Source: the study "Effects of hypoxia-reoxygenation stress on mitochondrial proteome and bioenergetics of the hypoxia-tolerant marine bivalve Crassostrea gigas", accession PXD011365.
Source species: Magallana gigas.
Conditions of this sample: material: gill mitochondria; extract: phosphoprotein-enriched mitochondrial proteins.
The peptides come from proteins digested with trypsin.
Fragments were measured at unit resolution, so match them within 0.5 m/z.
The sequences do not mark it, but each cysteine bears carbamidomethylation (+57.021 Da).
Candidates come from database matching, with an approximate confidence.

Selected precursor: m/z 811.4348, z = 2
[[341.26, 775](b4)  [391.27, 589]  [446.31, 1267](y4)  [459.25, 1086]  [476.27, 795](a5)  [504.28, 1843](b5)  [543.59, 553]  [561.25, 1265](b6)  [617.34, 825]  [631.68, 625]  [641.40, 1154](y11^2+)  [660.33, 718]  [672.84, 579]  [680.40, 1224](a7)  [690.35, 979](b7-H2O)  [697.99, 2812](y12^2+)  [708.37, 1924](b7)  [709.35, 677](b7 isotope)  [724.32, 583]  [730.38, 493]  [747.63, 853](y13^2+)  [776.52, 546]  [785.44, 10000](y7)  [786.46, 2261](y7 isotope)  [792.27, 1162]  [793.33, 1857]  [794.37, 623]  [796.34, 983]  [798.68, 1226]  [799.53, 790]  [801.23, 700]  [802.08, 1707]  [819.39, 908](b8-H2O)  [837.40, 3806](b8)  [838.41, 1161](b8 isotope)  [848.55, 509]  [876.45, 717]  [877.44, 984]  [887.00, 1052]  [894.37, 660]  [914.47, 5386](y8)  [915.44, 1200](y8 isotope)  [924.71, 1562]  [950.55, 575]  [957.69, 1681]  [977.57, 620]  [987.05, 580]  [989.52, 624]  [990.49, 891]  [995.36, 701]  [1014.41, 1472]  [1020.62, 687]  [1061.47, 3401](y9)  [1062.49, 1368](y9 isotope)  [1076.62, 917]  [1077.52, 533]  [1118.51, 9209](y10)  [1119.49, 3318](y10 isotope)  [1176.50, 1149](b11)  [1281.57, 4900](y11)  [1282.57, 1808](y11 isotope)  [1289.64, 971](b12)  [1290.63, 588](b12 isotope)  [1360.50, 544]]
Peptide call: GAVIYGFEPEIIASR
How sure: 99%
Molecular formula: C75H116N18O22
Intensity explained: 68%
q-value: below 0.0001
Observed mass: 1620.855 Da
Order taken from the database: G1-A2, P9-I11, A13-R15